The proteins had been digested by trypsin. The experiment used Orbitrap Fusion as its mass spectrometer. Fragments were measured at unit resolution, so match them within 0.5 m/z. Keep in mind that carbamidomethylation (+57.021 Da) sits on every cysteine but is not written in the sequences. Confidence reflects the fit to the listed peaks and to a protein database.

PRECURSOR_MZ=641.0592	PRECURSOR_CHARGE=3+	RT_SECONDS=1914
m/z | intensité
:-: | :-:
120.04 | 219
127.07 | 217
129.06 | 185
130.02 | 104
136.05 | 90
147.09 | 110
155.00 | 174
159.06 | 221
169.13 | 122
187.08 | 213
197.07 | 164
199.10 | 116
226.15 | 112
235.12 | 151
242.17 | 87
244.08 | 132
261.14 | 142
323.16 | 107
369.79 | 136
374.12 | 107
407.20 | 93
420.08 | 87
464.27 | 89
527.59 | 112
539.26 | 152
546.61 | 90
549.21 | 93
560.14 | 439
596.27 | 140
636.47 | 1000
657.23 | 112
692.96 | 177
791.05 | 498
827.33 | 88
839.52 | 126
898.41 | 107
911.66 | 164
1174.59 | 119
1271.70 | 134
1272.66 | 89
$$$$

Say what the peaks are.
y1-H2O = 129.06, y1 = 147.09, a2 = 159.06, b2-H2O = 169.13, b2 = 187.08, b3-H2O = 226.15, y2 = 261.14, b4-H2O = 323.16, y3 = 374.12, y14 3+ = 527.59, y15 3+ = 560.14, y11 2+ = 636.47, y12 2+ = 692.96, y14 2+ = 791.05, y15 2+ = 839.52, y17 2+ = 911.66, y10 = 1174.59, y11 = 1271.70, y11 isotope = 1272.66

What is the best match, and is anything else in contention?
VSGPPVLPPHLLQVILNK (confident, 99%)

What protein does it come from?
5'-AMP-activated protein kinase subunit beta-1 (alc, Q8IGW5, Drosophila melanogaster), residues 271 to 288.

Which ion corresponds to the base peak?
m/z 636.47 = y11 2+; the last 11 residues (PPHLLQVILNK), charge 2+.

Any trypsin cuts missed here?
None present.

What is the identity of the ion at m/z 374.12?
The peak at m/z 374.12 is y3: the last 3 residues (LNK), charge 1+.